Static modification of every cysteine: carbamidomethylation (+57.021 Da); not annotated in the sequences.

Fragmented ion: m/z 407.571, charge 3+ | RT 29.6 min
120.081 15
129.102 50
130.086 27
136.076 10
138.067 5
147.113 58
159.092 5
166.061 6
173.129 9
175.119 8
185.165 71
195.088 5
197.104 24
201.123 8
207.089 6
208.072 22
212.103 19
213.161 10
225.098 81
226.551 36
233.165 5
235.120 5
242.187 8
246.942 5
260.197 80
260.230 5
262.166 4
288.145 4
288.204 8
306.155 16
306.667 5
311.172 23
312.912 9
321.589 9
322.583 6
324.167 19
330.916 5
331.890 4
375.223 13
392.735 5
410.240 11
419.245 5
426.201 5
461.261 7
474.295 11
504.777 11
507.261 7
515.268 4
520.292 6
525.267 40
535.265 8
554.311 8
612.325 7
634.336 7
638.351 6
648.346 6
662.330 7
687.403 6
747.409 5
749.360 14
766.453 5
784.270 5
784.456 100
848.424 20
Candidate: LVSHPNVVDLK - almost certain
Monoisotopic mass: 1219.6925 Da | Share of listed intensity explained: 72% | Cleavages seen: 10 of 10 | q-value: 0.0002 | Precursor neutral mass: 1219.691 Da
Peak annotations: 784.456 [y7]; 225.098 [internal SH]; 260.197 [y2]; 185.165 [a2]; 147.113 [y1]; 129.102 [y1-H2O]; 525.267 [internal PNVVD]; 130.086 [y1-NH3]; 197.104 [internal SH-CO]; 311.172 [internal PNV]; 212.103 [internal PN]; 324.167 [internal VSH]; 306.155 [internal VSH-H2O]; 375.223 [y3]; 410.240 [internal PNVV]; 504.777 [y9++]; 474.295 [y4]; 213.161 [b2]; 554.311 [y10++]; 242.187 [y2-H2O]; 461.261 [y8++]; 648.346 [b6]; 638.351 [internal PNVVDL]; 687.403 [y6]; 207.089 [internal SH-H2O]; 766.453 [y7-H2O]; 392.735 [y7++]; 747.409 [b7]; 419.245 [b4-H2O]; 235.120 [internal HP]

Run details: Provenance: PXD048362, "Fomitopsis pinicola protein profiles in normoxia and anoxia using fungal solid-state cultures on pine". The biological material was derived from Fomitopsis pinicola. Protein digestion was performed with trypsin. Which instrument? Orbitrap Exploris 480.